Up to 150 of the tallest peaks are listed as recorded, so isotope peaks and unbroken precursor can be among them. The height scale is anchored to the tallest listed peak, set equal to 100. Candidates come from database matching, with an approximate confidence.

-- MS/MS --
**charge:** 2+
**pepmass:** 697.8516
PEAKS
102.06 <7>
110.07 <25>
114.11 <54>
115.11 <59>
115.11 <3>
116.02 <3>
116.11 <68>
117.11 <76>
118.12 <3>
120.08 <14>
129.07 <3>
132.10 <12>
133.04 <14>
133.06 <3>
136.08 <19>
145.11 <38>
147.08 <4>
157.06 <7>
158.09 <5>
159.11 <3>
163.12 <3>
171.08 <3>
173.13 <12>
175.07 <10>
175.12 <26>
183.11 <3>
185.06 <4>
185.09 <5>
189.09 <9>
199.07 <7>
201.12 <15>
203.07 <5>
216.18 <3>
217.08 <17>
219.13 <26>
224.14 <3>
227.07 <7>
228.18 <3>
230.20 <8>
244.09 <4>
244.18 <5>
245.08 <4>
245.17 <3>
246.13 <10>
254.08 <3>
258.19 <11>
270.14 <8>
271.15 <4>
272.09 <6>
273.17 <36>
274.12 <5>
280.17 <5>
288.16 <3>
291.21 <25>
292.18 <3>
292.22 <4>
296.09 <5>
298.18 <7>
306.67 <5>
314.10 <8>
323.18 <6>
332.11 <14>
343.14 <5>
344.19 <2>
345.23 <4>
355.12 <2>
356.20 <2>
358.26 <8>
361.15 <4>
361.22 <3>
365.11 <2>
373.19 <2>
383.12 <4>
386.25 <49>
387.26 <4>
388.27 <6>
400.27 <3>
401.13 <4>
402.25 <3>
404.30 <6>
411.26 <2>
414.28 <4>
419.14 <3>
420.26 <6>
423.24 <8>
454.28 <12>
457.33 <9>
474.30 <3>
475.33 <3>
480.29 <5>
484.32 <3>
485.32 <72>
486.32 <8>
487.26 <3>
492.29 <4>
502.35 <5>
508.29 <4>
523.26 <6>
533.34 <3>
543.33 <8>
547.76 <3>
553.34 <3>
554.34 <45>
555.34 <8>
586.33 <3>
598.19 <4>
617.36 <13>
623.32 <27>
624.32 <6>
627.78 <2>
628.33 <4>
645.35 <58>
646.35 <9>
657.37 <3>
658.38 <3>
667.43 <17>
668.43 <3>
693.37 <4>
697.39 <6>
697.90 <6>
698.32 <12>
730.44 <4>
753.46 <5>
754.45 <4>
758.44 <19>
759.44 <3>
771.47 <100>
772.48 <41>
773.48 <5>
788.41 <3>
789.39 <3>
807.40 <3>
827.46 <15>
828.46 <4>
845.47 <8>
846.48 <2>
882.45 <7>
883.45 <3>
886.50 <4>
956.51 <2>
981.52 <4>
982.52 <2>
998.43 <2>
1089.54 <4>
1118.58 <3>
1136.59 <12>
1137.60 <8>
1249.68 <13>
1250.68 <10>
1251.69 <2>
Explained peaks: y1 132.10, y2 219.13, b1 273.17, b2 386.25, b3 485.32, b4 645.35, b5 758.44, b6 845.47, b8 1089.54, y2-H2O 201.12, y3-H2O 288.16, b4-NH3 628.33, b6-H2O 827.46, a1 245.17, a2 358.26, a3 457.33, a4 617.36, a5 730.44, int(SED-H2O) 314.10, int(SED) 332.11, int(C[Carbamidomethyl]IS-H2O) 343.14, int(C[Carbamidomethyl]IS) 361.15, int(IVC[Carbamidomethyl]) 373.19, int(SEDS) 419.14, immonium E 102.06, immonium C(cam) 133.04, cleaved tag 145.11, reporter 114.11, reporter 115.11, reporter 115.11, reporter 116.11, reporter 117.11, reporter M+1 118.12, b2 M+1 387.26, b3 M+1 486.32, b4 M+1 646.35, b5 M+1 759.44, b6-H2O M+1 828.46, b6 M+1 846.48
Hits: {"[iTRAQ4plex]-QIVC[Carbamidomethyl]ISEDSSL": "almost certain"}
Modifications: an iTRAQ 4-plex tag on the N-terminus and carbamidomethylation on C4; Elemental formula: C55[13C]3H99N14[15N]O22S; Calculated mass: 1393.6881 Da; Error: +0.4 ppm; Explained intensity: 47%; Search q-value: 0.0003; Protein: Prostaglandin reductase 2 (Ptgr2, Q8VDQ1); Stretches of unproven order: E7-D8

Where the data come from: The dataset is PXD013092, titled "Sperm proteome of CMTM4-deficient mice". Organism: Mus musculus. Sample details: material: sperm; itraq mix: Cmtm4 knockout and wild type. The protein sample was treated with trypsin for digestion. The measurements were made on Q Exactive.